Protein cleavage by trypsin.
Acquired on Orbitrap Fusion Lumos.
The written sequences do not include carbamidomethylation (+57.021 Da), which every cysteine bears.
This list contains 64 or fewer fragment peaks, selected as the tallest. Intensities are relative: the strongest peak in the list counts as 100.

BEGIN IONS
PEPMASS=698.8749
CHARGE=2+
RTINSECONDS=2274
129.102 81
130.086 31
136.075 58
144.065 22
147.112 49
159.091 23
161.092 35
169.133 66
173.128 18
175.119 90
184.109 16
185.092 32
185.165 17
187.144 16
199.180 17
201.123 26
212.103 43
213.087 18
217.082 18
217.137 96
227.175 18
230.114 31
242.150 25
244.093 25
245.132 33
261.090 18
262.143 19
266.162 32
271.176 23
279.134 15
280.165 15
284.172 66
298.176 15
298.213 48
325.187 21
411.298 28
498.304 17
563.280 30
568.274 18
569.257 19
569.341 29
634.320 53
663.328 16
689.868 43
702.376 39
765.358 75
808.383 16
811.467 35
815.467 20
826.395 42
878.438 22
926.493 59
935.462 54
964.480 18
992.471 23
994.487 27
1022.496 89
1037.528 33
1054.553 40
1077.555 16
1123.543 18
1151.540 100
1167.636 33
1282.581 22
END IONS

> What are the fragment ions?
147.112 y1 +K | 284.172 y2 +H | 498.304 y4 +TI | 569.341 y5 +A | 811.467 y7 +LE | 926.493 y8 +D | 1054.553 y9 +Q | 1167.636 y10 +I | 230.114 b2 +QT | 129.102 y1-H2O | 130.086 y1-NH3 | 266.162 y2-H2O | 1037.528 y9-NH3 | 212.103 b2-H2O | 213.087 b2-NH3 | 325.187 b3-H2O | 568.274 b5-H2O | 569.257 b5-NH3 | 689.868 precursor-H2O^2

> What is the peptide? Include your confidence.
{"QTIQDLEATIHK": 0.99}

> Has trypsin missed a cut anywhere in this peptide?
It has none.

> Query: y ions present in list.
y1, y2, y4, y5, y7, y8, y9 and y10.

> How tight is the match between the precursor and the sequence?
Against the calculated m/z of 698.8752, the error is -0.4 ppm.